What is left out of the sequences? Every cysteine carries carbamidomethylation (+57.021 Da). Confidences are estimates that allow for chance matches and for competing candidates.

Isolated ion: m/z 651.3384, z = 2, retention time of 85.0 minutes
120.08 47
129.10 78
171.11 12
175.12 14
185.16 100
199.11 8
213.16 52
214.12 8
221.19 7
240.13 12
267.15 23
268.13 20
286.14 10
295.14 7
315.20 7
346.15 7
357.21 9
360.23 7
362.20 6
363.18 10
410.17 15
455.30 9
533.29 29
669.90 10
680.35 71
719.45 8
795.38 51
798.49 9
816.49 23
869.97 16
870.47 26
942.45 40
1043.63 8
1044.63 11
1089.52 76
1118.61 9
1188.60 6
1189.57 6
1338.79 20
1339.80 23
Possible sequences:
1. IVFFDFGIMGR, probability 0.99
Molecular formula: C63H92N14O14S | Calculated monoisotopic mass: 1300.6638 Da | Bonds covered: 7 of 10 | From protein: Uncharacterized protein Rv0647c (Rv0647c, P9WQI1) | Position in protein: 341-351 | Precursor neutral mass: 1300.662 Da | Stretches of unproven order: I1-V2, G7-I8, M9-G10
Interpreted peaks: immonium F = 120.08 | internal-GI = 171.11 | y1+ = 175.12 | a2+ = 185.16 | b2+ = 213.16 | y5++ = 267.15 | internal-FF = 295.14 | y3-NH3+ = 346.15 | b3+ = 360.23 | y3+ = 363.18 | internal-FFD = 410.17 | y5+ = 533.29 | y6+ = 680.35 | y7+ = 795.38 | y8+ = 942.45 | y9+ = 1089.52

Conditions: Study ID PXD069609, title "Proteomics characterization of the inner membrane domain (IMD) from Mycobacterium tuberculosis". The biological material was derived from Mycobacterium tuberculosis TBR27. Recorded for this sample: material: inner membrane domain fraction; medium: Middlebrook 7H9 with OADC. The protease used was trypsin. Note that the instrument was Q Exactive.